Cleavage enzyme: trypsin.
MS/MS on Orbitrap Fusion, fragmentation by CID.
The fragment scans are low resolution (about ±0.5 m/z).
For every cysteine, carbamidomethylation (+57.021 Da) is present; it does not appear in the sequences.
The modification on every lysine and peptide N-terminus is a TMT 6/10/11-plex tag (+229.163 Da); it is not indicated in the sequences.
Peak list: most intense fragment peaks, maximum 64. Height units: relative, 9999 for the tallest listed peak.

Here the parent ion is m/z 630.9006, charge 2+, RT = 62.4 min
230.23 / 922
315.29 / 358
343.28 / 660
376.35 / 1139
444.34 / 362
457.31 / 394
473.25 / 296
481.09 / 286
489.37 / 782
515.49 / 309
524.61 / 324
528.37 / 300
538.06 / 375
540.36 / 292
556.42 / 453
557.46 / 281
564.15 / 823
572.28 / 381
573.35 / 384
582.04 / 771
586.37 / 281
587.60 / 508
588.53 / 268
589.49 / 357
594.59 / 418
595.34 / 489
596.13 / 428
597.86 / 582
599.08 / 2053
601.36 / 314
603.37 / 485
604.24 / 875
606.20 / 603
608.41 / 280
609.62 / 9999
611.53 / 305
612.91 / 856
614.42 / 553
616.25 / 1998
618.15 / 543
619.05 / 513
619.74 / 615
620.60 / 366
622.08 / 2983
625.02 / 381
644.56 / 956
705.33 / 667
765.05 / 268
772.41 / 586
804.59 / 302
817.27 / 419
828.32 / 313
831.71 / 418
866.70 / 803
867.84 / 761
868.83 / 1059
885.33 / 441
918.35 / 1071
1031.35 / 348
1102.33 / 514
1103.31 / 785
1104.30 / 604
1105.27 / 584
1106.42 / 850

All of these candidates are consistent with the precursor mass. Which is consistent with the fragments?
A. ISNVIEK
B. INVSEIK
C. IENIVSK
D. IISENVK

The answer is INVSEIK, option B. b and y ions matched: 6 for A, 11 for B, 5 for C and 5 for D.

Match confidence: strong
Fragment assignments:
622.08 → prec-H2O^2+
376.35 → y1
918.35 → y6
489.37 → y2
705.33 → y4
343.28 → b1
772.41 → b5
556.42 → b3
457.31 → b2
315.29 → a1
601.36 → y3-NH3
804.59 → y5
528.37 → a3